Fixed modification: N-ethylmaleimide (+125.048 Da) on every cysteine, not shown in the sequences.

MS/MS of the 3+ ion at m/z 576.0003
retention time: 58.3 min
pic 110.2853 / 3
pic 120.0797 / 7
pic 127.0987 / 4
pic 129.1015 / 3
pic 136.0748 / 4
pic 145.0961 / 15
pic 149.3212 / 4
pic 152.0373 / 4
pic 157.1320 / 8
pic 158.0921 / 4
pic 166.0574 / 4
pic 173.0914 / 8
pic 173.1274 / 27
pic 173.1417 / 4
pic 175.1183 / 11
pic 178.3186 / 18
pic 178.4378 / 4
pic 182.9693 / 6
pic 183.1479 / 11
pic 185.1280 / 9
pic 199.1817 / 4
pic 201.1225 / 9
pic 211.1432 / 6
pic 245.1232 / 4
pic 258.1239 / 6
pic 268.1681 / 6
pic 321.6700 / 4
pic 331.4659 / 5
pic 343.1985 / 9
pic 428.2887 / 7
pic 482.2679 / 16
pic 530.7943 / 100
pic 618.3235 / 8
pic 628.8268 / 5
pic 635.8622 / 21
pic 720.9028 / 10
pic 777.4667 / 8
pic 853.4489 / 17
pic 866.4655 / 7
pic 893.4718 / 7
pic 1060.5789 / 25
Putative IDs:
  TALGIPIPPPKPQPGDK 90%
Theoretical neutral mass: 1724.9825 Da; Precursor mass error: -2.0 ppm; Share of listed intensity explained: 54%; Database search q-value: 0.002; Measured neutral mass: 1724.979 Da
Peak labels: 129.1015 y1-H2O, 145.0961 a2, 157.1320 internal AL-CO, 173.0914 b2, 183.1479 internal IP-CO, 185.1280 internal AL, 211.1432 internal IP, 268.1681 b3-H2O, 343.1985 b4, 482.2679 y9++, 530.7943 y10++, 635.8622 y12++, 1060.5789 y10

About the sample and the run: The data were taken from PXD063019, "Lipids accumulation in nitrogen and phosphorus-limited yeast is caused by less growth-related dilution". The study covers Yarrowia lipolytica and Rhodotorula toruloides. The sample: strain: IFO0880; material: cells; method: label-free data-dependent acquisition, Orbitrap Fusion Lumos. Protease for the digest: trypsin. Tandem mass spectra were obtained by HCD.